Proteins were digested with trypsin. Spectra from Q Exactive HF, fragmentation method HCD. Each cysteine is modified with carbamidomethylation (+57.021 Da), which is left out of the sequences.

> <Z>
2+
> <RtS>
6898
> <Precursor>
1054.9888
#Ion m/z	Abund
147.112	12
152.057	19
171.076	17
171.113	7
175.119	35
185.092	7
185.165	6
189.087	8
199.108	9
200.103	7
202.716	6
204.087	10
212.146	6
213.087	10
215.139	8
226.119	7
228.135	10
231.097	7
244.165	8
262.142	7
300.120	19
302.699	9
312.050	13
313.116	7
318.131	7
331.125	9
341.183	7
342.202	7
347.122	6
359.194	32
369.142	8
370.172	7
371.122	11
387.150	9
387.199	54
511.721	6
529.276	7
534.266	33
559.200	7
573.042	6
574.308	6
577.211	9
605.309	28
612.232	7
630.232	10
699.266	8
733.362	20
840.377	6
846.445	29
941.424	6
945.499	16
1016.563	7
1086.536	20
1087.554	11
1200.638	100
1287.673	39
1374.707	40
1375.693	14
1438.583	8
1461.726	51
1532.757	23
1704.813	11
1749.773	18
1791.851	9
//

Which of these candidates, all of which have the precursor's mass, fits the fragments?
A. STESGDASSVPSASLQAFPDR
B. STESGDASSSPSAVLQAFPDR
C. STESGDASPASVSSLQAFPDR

Answer: B, STESGDASSSPSAVLQAFPDR.

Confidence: near certain
Peak annotations:
1200.64 → y11
387.20 → y3
1461.73 → y14
1374.71 → y13
1287.67 → y12
175.12 → y1
534.27 → y4
846.45 → y7
605.31 → y5
1532.76 → y15
733.36 → y6
300.12 → b3-H2O
171.08 → b2-H2O
1704.81 → y17
630.23 → b7-H2O
213.09 → int(PD)
387.15 → b4-H2O
577.21 → b6
1791.85 → y18
331.13 → int(SGDA)
189.09 → b2
171.11 → int(AV)
370.17 → y3-NH3
1016.56 → y9
559.20 → b6-H2O
185.09 → int(SP)
318.13 → b3
200.10 → int(QA)
231.10 → int(TE)